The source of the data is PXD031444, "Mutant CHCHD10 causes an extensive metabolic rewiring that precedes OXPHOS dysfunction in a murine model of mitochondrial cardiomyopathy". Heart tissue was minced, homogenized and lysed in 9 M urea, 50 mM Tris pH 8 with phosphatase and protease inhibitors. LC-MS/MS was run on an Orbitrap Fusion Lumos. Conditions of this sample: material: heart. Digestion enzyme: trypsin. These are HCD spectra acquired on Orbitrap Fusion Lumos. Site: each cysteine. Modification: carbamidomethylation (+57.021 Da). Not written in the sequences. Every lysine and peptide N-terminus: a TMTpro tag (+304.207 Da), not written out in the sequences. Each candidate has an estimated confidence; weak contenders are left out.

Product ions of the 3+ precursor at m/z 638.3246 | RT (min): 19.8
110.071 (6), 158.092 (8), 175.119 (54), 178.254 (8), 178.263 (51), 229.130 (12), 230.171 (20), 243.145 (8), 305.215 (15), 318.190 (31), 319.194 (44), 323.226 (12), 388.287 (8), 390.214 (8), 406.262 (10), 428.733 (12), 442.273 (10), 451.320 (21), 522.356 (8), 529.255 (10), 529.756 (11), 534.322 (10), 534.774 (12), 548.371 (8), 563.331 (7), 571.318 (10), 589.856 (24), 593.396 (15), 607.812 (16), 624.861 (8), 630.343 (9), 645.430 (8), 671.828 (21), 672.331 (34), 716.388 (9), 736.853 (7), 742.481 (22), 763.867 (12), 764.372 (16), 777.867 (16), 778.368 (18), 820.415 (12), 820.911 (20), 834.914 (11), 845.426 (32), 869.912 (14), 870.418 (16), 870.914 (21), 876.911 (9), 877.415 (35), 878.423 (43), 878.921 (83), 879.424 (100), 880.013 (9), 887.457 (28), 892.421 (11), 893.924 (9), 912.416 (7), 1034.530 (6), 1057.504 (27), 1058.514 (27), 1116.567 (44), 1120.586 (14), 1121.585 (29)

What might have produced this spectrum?
HEERPDEH[+15.9949]GFIAR
Assignment confidence: 90%

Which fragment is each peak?
- 110.071: imm H
- 158.092: y1-17
- 175.119: y1
- 229.130: y2-17
- 305.215: cleaved tag
- 428.733: b4^2
- 442.273: b1
- 529.255: y9^2
- 529.756: y9^2 M+1
- 534.774: b6^2
- 563.331: y5
- 571.318: b2
- 671.828: y11^2
- 672.331: y11^2 M+1
- 716.388: y6
- 777.867: b10^2
- 778.368: b10^2 M+1
- 845.426: y7
- 1057.504: y9
- 1058.514: y9 M+1

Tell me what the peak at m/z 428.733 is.
It is b4^2 at m/z 428.733: the first 4 residues (HEER), charge 2+.

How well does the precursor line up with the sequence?
With a calculated m/z of 638.3243, the error comes to +0.4 ppm.

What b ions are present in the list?
b1, b2, b4, b6 and b10.

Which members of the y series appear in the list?
y1, y5, y6, y7, y9 and y11.